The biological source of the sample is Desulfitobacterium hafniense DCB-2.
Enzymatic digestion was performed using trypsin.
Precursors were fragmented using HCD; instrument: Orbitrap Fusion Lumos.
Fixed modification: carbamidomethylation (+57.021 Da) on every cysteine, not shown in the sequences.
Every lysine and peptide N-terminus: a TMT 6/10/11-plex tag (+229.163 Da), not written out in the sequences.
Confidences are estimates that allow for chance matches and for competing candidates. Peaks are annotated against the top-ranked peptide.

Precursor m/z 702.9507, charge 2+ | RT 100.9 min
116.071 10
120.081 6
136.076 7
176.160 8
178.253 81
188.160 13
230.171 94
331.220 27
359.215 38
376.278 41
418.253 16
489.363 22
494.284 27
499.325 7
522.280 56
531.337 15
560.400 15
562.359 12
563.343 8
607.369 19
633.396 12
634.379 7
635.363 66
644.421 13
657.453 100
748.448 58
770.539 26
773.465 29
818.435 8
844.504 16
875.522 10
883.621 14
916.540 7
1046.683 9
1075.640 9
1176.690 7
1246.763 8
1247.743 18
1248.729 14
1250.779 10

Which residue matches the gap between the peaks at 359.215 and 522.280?
With a residue mass of 163.063, tyrosine (Y) matches the gap of 163.065.

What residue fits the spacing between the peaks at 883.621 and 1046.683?
Subtraction gives 163.062, which matches the residue mass of tyrosine (Y) (163.063).

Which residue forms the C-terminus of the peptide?
K, that is, lysine.

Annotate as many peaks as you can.
y1+ +K = 376.278; y2+ +L = 489.363; y3+ +A = 560.400; y4+ +P = 657.453; y5+ +L = 770.539; y6+ +I = 883.621; y7+ +Y = 1046.683; b1+ +E = 359.215; b2+ +Y = 522.280; b3+ +I = 635.363; b4+ +L = 748.448; b6+ +PA = 916.540; a1+ = 331.220; a2+ = 494.284; a3+ = 607.369; Imm-Y = 136.076; whole tag = 230.171

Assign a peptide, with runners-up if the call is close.
1. EYILPALK [confident, 99%]
Probably mixed in: TSLLEAWK, 2+, precursor 703.43. Ions: b2+ = 418.253; b3+ = 531.337; y2+ = 562.359; y3+ = 633.396; b4+ = 644.421; b5+ = 773.465; b6+ = 844.504; y5+ = 875.522; y7+ = 1075.640